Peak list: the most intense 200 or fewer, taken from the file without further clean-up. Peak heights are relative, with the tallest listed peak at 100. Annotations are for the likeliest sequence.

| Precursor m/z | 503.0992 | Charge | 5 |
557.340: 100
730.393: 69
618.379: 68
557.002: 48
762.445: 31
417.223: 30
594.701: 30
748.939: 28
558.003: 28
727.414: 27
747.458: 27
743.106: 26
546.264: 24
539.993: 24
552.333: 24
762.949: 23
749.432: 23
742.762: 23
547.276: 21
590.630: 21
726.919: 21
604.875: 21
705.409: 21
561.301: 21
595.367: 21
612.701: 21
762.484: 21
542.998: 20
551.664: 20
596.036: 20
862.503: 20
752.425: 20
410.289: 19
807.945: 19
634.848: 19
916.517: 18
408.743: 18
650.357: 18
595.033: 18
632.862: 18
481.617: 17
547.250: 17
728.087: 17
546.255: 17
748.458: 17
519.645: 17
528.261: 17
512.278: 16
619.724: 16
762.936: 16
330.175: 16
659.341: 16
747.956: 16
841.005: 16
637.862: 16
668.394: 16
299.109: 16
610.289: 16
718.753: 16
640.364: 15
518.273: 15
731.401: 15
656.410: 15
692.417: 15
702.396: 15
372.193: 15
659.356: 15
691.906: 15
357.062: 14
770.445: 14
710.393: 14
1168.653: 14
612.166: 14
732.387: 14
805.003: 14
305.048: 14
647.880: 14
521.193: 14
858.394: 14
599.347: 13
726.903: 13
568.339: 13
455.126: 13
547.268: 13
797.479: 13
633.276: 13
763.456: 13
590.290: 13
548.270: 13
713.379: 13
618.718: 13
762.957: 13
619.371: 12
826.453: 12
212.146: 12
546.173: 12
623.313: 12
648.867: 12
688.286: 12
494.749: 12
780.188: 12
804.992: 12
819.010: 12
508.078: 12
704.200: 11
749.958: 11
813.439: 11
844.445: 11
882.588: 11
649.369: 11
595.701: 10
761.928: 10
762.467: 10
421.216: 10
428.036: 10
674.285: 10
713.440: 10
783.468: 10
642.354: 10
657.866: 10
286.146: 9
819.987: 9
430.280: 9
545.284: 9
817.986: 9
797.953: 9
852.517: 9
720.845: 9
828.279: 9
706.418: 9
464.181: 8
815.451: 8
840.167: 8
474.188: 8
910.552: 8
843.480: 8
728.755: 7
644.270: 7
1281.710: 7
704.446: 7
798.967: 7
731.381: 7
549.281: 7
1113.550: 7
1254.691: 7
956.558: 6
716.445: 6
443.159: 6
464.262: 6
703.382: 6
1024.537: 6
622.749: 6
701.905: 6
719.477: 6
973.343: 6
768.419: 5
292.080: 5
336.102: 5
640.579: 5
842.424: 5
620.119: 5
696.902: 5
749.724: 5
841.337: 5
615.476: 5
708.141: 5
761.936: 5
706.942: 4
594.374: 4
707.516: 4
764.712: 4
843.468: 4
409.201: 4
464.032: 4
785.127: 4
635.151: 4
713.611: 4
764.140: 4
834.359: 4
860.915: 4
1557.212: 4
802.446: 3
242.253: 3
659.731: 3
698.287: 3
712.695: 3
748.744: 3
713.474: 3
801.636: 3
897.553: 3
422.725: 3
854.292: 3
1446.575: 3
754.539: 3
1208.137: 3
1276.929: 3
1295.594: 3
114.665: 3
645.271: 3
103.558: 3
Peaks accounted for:
ion	m/z
y12 2+	657.866
y13 3+	481.617
y15 3+	557.002
y16 3+	594.701
y17 3+	618.379
b3	417.223
b4	546.264
b5	659.356
b5 2+	330.175
b6	730.393
b7	843.480
b8	956.558
y6-NH3	557.340
y12-H2O 2+	648.867
b4-H2O	528.261
b7-NH3	826.453
b12-NH3 2+	691.906
a4	518.273
a6	702.396
b4 iso1	547.268
y16 3+ iso1	595.033
y16 3+ iso2	595.367
y16 3+ iso3	595.701
y17 3+ iso1	618.718
y12-H2O 2+ iso1	649.369
b6 iso1	731.401
Ranking:
1. PRYELALILKAMRRPETAAALK (prob. 0.90)
Molecular formula: C113H195N33O29S
Monoisotopic mass: 2510.4519 Da
Matched intensity: 24%
Measured neutral mass: 2510.460 Da

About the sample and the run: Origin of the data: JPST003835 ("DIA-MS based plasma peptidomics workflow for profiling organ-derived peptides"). Species of origin: Mus musculus. Recorded for this sample: material: liver; extract: endogenous peptide extract. Prep note: protease digestion skipped. What were the spectra measured on? timsTOF HT.